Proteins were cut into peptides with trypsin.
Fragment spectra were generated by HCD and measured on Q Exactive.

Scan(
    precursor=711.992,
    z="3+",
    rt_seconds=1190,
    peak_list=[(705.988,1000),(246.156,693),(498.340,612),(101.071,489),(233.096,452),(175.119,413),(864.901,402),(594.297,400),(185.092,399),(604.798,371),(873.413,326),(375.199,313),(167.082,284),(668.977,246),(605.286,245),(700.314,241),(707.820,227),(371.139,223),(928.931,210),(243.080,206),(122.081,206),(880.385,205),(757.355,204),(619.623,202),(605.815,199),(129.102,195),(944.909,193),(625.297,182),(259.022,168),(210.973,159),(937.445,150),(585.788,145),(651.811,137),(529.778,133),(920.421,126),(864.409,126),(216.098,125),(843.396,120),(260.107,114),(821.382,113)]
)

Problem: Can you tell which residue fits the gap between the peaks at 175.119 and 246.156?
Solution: Here the gap is 71.037, a match for alanine (A) with its residue mass of 71.037.

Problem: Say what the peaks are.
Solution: y1 +R 175.119 | y2 +A 246.156 | y3 +E 375.199 | y8 2+ 529.778 | y9 2+ +E 594.297 | y10 2+ +D 651.811 | y14 2+ 873.413 | y15 2+ +Q 937.445 | y15 3+ 625.297 | y16 3+ +M 668.977 | b14 2+ 880.385 | b15 2+ +E 944.909 | y6-NH3 757.355 | y9-NH3 2+ 585.788 | y11-NH3 2+ 707.820 | y13-NH3 2+ 821.382 | y14-H2O 2+ 864.409 | y14-NH3 2+ 864.901 | y15-NH3 2+ 928.931 | b2-H2O 243.080 | b3-H2O 371.139 | a2 233.096 | parent-H2O 3+ 705.988 | internal-QS 216.098 | internal-MQ 260.107 | imm. Q 101.071

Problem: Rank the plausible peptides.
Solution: EMQSQVEDEQRQRDEAR
Certainty: very strong